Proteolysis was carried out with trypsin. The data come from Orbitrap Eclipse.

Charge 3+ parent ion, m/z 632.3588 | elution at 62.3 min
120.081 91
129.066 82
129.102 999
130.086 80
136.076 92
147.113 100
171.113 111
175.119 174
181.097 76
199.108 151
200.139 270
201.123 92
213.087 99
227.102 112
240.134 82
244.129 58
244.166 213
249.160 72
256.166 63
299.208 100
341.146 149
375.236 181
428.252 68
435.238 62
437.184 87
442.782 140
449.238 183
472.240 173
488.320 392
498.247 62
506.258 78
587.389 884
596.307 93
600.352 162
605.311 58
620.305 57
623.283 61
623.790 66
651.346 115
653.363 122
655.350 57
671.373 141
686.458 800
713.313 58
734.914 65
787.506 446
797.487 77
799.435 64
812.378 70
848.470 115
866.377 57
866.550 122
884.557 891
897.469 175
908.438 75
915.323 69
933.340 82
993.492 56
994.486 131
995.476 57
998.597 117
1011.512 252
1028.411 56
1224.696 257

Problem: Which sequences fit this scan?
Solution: AKVEKDPENPTVVLTVR - 99%

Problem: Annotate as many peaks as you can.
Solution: 175.119 = y1 +R, 375.236 = y3 +TV, 488.320 = y4 +L, 587.389 = y5 +V, 686.458 = y6 +V, 787.506 = y7 +T, 884.557 = y8 +P, 442.782 = y8++, 998.597 = y9 +N, 1224.696 = y11 +PE, 848.470 = y15++, 200.139 = b2 +AK, 299.208 = b3 +V, 428.252 = b4 +E, 671.373 = b6 +KD, 897.469 = b8 +PE, 449.238 = b8++, 1011.512 = b9 +N, 506.258 = b9++, 605.311 = b11++ +PT, 866.550 = y8-H2O, 653.363 = b6-H2O, 994.486 = b9-NH3, 596.307 = b11-H2O++, 171.113 = int(PT-CO), 181.097 = int(PT-H2O), 199.108 = int(PT), 201.123 = int(TV), 213.087 = int(DP), 227.102 = int(PE), 244.129 = int(KD), 341.146 = int(PEN), 472.240 = int(VEKD)

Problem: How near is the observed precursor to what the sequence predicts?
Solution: Expected m/z 632.3581; deviation +1.2 ppm.

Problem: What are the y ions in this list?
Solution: y1, y3, y4, y5, y6, y7, y8, y9, y11 and y15.

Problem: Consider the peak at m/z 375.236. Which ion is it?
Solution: Identity of m/z 375.236: y3 - the last 3 residues (TVR), charge 1+.